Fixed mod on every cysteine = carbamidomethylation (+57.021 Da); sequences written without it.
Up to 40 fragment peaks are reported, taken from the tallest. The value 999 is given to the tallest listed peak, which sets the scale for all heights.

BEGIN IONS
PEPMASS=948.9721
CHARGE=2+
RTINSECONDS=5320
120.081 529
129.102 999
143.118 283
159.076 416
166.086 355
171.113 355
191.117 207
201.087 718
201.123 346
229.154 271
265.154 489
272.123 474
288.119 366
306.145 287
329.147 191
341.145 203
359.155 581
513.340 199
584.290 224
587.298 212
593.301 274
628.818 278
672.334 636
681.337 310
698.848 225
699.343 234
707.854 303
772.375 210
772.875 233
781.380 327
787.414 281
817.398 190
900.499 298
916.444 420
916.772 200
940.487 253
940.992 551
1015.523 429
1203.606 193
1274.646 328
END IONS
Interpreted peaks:
y1 +F 166.086
y2 +V 265.154
b2 +IS 201.123
b5 +IKA 513.340
b7 +NC 787.414
b8 +I 900.499
b9 +D 1015.523
b11 +ST 1203.606
b12 +A 1274.646
b13++ +S 681.337
b15++ +AE 781.380
b11-H2O++ 593.301
b12-H2O++ 628.818
b13-H2O++ 672.334
b14-H2O++ 707.854
b15-H2O++ 772.375
b15-NH3++ 772.875
internal-AV-CO 143.118
internal-AS 159.076
internal-AV 171.113
internal-AE 201.087
internal-AEA 272.123
internal-SAE 288.119
internal-ASAE 359.155
imm(F) 120.081
Call: ISIKANCIDSTASAEAVF
Conf.: firm, 99%
Mods: only the fixed ones
Monoisotopic mass: 1895.9299 Da
Mass error: -0.1 ppm
Cleavages seen: 11 of 17

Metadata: The sample comes from Homo sapiens. Recorded for this sample: material: prefrontal cortex, sarkosyl-insoluble filament extract; clinical group: FTLD-TDP type C; extract: sarkosyl-insoluble, chymotrypsin digest; fraction: 4. The enzyme used for digestion was chymotrypsin. Fragmentation by HCD; spectra measured on Q Exactive Plus.